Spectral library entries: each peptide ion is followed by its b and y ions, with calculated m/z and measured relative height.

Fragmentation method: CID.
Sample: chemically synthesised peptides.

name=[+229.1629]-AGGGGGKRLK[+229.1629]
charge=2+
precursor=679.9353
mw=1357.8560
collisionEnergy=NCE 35
Ion m/z	Height	annotation
376.28	100	y1
415.25	6	b3
415.79	1	y5++
444.30	10	y6++
472.27	50	b4
472.81	11	y7++
489.36	62	y2
492.30	1	b9++
529.29	37	b5
529.84	18	y9++
586.31	14	b6
773.56	87	y4
870.51	71	b8
887.60	48	y6
983.59	69	b9
1001.64	10	y8
1058.66	2	y9

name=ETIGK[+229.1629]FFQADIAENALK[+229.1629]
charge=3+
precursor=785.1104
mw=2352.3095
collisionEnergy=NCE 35
Ion m/z	Height	annotation
344.18	1	b3
376.28	33	y1
379.73	3	b5++
453.27	4	b6++
489.36	47	y2
526.80	12	b7++
560.40	17	y3
590.83	19	b8++
626.35	9	b9++
651.37	2	y10++
674.44	27	y4
683.86	100	b10++
724.90	2	y11++
740.41	27	b11++
758.46	7	b5
798.44	2	y12++
803.48	19	y5
840.45	45	b13++
874.52	26	y6
897.47	34	b14++
905.53	1	b6
932.99	45	b15++
977.06	3	y13++
987.60	24	y7
989.53	24	b16++
1005.57	16	y14++
1052.60	3	b7
1062.12	6	y15++
1102.63	6	y8
1173.67	5	y9
1180.66	1	b8
1301.73	2	y10
1366.72	2	b10

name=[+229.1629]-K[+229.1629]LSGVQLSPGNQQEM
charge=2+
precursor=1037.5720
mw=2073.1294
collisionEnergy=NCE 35
Ion m/z	Height	annotation
587.43	13	b1
592.89	3	b7++
636.41	7	b8++
700.51	6	b2
706.28	1	y6
713.45	2	b10++
770.47	8	b11++
787.54	8	b3
803.34	76	y7
834.50	14	b12++
844.57	6	b4
890.37	31	y8
898.53	15	b13++
943.63	24	b5
963.05	29	b14++
1003.45	2	y9
1071.69	30	b6
1131.51	2	y10
1184.78	50	b7
1271.81	100	b8
1374.63	1	y13
1425.88	3	b10
1487.72	1	y14
1539.93	6	b11
1667.98	3	b12

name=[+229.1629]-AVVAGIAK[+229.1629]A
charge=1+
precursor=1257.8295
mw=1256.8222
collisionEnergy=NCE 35
Ion m/z	Height	annotation
400.28	6	b2
447.31	6	y2
499.34	9	b3
518.35	11	y3
570.38	10	b4
627.40	21	b5
631.43	4	y4
688.46	16	y5
740.49	23	b6
759.49	17	y6
811.52	22	b7
858.56	12	y7
957.63	12	y8
1168.78	100	b8

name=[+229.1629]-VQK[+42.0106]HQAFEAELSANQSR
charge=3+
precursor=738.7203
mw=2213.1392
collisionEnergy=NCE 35
Ion m/z	Height	annotation
262.15	3	y2
314.21	1	b3++
329.24	3	b1
331.66	1	y6++
382.73	11	b4++
390.21	5	y3
446.76	75	b5++
452.73	2	y8++
457.30	9	b2
482.28	67	b6++
488.25	3	y9++
504.25	16	y4
552.77	2	y10++
555.82	27	b7++
575.29	31	y5
620.34	97	b8++
626.30	4	y11++
627.40	15	b3
655.86	44	b9++
661.82	3	y12++
662.32	71	y6
720.38	100	b10++
725.85	4	y13++
764.46	27	b4
775.41	42	y7
776.92	54	b11++
794.38	4	y14++
820.44	29	b12++
855.95	7	b13++
879.43	4	y15++
892.52	7	b5
904.45	34	y8
912.98	10	b14++
943.46	3	y16++
963.56	6	b6
975.49	41	y9
977.01	23	b15++
1020.52	18	b16++
1104.53	21	y10
1110.63	1	b7
1251.60	19	y11
1322.63	13	y12
1450.69	2	y13

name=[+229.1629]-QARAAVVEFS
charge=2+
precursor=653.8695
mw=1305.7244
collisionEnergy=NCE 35
Ion m/z	Height	annotation
253.12	3	y2
358.23	2	b1
364.22	4	b5++
413.76	7	b6++
429.27	1	b2
463.29	15	b7++
527.81	100	b8++
585.37	2	b3
601.35	59	b9++
727.44	2	b5
826.51	8	b6
925.58	10	b7
949.51	3	y9
1054.62	15	b8

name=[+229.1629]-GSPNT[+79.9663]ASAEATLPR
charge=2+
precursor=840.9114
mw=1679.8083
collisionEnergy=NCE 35
Ion m/z	Height	annotation
272.17	10	y2
287.19	5	b1
374.22	23	b2
379.21	2	y7++
385.26	1	y3
422.73	2	y8++
458.25	2	y9++
471.28	6	b3
486.30	6	y4
548.76	3	y10++
557.34	44	y5
585.32	8	b4
605.78	6	y11++
654.30	6	y12++
686.38	21	y6
697.82	14	y13++
757.42	30	y7
766.33	10	b5
844.45	7	y8
915.49	100	y9
924.40	11	b7
995.44	18	b8
1096.50	21	y10
1124.48	18	b9
1195.52	2	b10
1210.55	16	y11
1296.57	2	b11
1307.60	22	y12
1394.63	1	y13
1409.65	10	b12
1506.70	16	b13

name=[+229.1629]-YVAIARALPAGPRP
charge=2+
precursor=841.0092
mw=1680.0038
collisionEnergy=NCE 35
Ion m/z	Height	annotation
393.23	11	b1
426.25	2	y4
467.78	1	y9++
492.30	8	b2
497.28	2	y5
544.34	2	b8++
559.84	3	y11++
563.34	11	b3
592.87	1	b9++
594.34	11	y6
595.36	4	y12++
628.39	3	b10++
644.90	1	y13++
656.90	5	b11++
676.42	10	b4
705.43	5	b12++
707.42	6	y7
747.46	10	b5
778.46	14	y8
783.48	100	b13++
903.56	8	b6
934.56	1	y9
974.60	3	b7
1005.60	2	y10
1087.68	15	b8
1184.74	1	b9
1189.72	2	y12
1255.77	2	b10
1288.78	1	y13
1312.79	6	b11
1409.85	2	b12

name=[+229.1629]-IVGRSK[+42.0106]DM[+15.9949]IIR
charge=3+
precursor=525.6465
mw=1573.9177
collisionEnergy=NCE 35
Ion m/z	Height	annotation
175.12	8	y1
288.20	2	y2
328.23	6	b4++
343.25	3	b1
371.74	1	b5++
401.29	3	y3
417.23	3	y6++
442.32	5	b2
456.80	5	b6++
460.75	2	y7++
499.34	6	b3
514.31	100	b7++
548.32	21	y4
567.31	2	y9++
587.83	16	b8++
616.84	7	y10++
644.37	30	b9++
655.45	2	b4
663.35	6	y5
700.91	31	b10++
742.48	2	b5
833.45	1	y6
920.49	3	y7

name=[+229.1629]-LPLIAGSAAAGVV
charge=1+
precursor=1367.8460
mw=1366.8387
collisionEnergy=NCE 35
Ion m/z	Height	annotation
440.31	2	b2
553.39	9	b3
666.48	23	b4
737.51	20	b5
794.53	11	b6
881.57	20	b7
952.60	33	b8
1023.64	55	b9
1025.60	9	y12
1094.68	67	b10
1151.70	50	b11
1250.77	100	b12